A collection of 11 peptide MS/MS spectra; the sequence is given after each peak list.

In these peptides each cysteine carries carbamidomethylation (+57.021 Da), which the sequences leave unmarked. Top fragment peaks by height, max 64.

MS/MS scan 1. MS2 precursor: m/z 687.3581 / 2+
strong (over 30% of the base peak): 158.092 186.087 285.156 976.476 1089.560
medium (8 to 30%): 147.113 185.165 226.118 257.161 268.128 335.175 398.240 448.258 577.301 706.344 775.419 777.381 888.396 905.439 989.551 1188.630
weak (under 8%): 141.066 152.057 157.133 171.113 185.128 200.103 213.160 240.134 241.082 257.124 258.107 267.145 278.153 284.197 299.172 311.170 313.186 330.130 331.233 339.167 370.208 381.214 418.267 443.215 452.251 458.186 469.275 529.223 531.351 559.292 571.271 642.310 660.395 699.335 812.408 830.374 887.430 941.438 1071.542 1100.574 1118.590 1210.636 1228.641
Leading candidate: NAVLAQAEELGMK
Probability: 0.99
Could also be: none close
Peaks accounted for: {"147.113": "y1", "278.153": "y2", "335.175": "y3", "448.258": "y4", "577.301": "y5", "706.344": "y6", "777.381": "y7", "905.439": "y8", "976.476": "y9", "1089.560": "y10", "1188.630": "y11", "186.087": "b2", "285.156": "b3", "398.240": "b4", "469.275": "b5", "559.292": "y5-H2O", "887.430": "y8-H2O", "1071.542": "y10-H2O", "267.145": "b3-H2O", "268.128": "b3-NH3", "381.214": "b4-NH3", "452.251": "b5-NH3", "158.092": "a2", "257.161": "a3", "157.133": "int(LA-CO)", "171.113": "int(AV)", "185.128": "int(LA)", "185.165": "int(VL-CO)", "200.103": "int(AQ)", "213.160": "int(VL)", "284.197": "int(AVL)", "313.186": "int(LAQ)", "330.130": "int(AEE)", "443.215": "int(AEEL)", "458.186": "int(QAEE)"}

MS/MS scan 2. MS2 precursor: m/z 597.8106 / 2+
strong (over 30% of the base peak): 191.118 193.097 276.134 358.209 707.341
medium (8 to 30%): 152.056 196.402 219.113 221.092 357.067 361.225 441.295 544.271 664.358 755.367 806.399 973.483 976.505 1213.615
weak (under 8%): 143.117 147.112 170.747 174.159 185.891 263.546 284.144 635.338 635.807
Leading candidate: AFGLVYGEPGGK
Probability: 0.99
Could also be: none close
Peaks accounted for: {"147.112": "y1", "358.209": "y4", "544.271": "y6", "707.341": "y7", "806.399": "y8", "976.505": "y10", "219.113": "b2", "276.134": "b3", "973.483": "b10-H2O", "191.118": "a2", "193.097": "int(YG-CO)", "221.092": "int(YG)"}

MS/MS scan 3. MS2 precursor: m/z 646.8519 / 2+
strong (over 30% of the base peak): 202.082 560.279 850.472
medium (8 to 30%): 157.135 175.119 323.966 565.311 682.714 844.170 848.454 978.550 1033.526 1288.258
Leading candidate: SNIQTAILYGGR
Probability: 0.90
Could also be: none close
Peaks accounted for: {"175.119": "y1", "565.311": "y5", "850.472": "y8", "978.550": "y9", "202.082": "b2"}

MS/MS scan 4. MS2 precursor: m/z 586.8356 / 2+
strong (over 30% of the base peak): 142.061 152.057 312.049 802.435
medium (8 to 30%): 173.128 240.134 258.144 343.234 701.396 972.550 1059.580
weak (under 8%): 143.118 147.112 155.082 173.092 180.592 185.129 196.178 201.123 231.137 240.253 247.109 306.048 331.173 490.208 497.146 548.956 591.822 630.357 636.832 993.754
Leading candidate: ISGITANQQLK
Probability: 0.99
Could also be: none close
Peaks accounted for: {"147.112": "y1", "630.357": "y5", "701.396": "y6", "802.435": "y7", "972.550": "y9", "1059.580": "y10", "201.123": "b2", "258.144": "b3", "240.134": "b3-H2O", "173.128": "a2"}

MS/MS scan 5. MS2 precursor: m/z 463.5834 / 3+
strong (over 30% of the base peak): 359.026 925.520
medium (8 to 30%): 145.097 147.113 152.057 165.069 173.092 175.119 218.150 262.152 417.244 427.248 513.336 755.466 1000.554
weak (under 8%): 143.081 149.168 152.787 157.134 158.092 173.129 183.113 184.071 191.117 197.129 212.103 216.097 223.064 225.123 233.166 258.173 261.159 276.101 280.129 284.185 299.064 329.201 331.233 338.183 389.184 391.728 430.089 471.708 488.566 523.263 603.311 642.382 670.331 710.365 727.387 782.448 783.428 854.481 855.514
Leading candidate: M(+15.99)QIFATNHVIAK
Probability: 0.99
Could also be: none close
Peaks accounted for: {"147.113": "y1", "218.150": "y2", "331.233": "y3", "284.185": "y5 2+", "782.448": "y7", "391.728": "y7 2+", "427.248": "y8 2+", "1000.554": "y9", "276.101": "b2", "389.184": "b3", "212.103": "b2-CH4SO", "471.708": "b8-NH3 2+"}

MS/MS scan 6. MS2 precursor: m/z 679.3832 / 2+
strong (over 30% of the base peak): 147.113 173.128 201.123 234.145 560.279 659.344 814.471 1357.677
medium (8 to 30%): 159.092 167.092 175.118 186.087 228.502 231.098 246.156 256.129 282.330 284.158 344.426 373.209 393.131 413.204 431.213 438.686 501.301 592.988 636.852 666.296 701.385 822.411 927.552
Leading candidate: SLTEILAEKPEK
Probability: 0.99
Could also be: none close
Peaks accounted for: {"147.113": "y1", "373.209": "y3", "501.301": "y4", "701.385": "y6", "814.471": "y7", "927.552": "y8", "201.123": "b2", "431.213": "b4", "284.158": "b3-H2O", "413.204": "b4-H2O", "173.128": "a2", "231.098": "int(TE)"}

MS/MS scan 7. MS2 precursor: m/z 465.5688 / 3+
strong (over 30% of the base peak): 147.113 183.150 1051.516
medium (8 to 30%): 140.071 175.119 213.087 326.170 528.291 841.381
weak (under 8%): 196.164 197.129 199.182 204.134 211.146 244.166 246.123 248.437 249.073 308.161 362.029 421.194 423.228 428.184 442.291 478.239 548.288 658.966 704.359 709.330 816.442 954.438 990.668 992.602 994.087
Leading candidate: ETLPLDQQHEGK
Probability: 0.90
Could also be: none close
Peaks accounted for: {"147.113": "y1", "204.134": "y2", "841.381": "y7", "421.194": "y7 2+", "1051.516": "y9", "709.330": "y6-NH3", "213.087": "b2-H2O", "326.170": "b3-H2O", "423.228": "b4-H2O", "183.150": "int(LP-CO)", "211.146": "int(LP)"}

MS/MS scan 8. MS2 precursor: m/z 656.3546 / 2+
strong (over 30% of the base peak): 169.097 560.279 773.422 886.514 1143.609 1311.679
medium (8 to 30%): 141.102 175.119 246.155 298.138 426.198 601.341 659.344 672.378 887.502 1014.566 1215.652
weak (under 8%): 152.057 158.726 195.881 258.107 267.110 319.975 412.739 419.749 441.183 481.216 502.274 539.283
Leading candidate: (-17.03)-QKADIELAERR
Probability: 0.90
Could also be: none close
Peaks accounted for: {"175.119": "y1", "773.422": "y6", "886.514": "y7", "426.198": "b4", "539.283": "b5"}

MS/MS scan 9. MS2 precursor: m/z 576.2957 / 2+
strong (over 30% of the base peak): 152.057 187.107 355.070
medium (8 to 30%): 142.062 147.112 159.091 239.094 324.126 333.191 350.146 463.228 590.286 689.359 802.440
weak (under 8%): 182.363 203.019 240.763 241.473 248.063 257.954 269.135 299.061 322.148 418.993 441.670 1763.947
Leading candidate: (-17.03)-QTHLVEQWK
Probability: 0.99
Could also be: none close
Peaks accounted for: {"147.112": "y1", "333.191": "y2", "590.286": "y4", "689.359": "y5", "802.440": "y6", "350.146": "b3", "463.228": "b4", "322.148": "a3", "159.091": "Imm-W"}

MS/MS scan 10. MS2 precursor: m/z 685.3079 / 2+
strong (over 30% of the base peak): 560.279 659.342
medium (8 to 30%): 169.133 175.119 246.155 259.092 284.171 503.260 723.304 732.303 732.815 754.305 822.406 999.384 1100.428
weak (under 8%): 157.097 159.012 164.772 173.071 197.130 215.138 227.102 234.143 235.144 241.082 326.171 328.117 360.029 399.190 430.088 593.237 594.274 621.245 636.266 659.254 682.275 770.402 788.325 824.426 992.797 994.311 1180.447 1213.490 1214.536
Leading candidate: GVLTNMCGSSESK
Probability: 0.90
Could also be: none close
Peaks accounted for: {"234.143": "y2", "594.274": "y6", "754.305": "y7", "999.384": "y9", "1100.428": "y10", "157.097": "b2"}

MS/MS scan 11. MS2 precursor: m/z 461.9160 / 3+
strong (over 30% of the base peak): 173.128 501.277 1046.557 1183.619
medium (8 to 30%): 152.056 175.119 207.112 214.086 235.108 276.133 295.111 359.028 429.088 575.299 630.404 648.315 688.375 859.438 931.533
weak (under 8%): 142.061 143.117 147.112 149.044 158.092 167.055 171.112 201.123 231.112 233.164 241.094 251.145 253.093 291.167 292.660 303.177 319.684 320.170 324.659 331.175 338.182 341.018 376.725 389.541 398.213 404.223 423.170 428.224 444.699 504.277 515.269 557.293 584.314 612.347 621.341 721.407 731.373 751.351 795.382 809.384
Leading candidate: SLHDSVDRIVSR
Probability: 0.90
Could also be: none close
Peaks accounted for: {"175.119": "y1", "630.404": "y5", "931.533": "y8", "1046.557": "y9", "1183.619": "y10", "201.123": "b2", "338.182": "b3", "158.092": "y1-NH3", "515.269": "y9-NH3 2+", "320.170": "b3-H2O", "173.128": "a2"}

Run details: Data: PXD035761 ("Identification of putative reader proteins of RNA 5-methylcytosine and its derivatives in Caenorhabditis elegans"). Sample: Caenorhabditis elegans. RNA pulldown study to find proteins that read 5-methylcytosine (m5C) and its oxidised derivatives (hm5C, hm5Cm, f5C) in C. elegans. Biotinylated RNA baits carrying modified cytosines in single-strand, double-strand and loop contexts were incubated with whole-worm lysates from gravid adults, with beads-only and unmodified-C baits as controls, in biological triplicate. The enzyme used for digestion was trypsin. Acquisition instrument: Q Exactive. Multiply charged fragments may be listed at their singly charged m/z, since the data were charge-deconvoluted.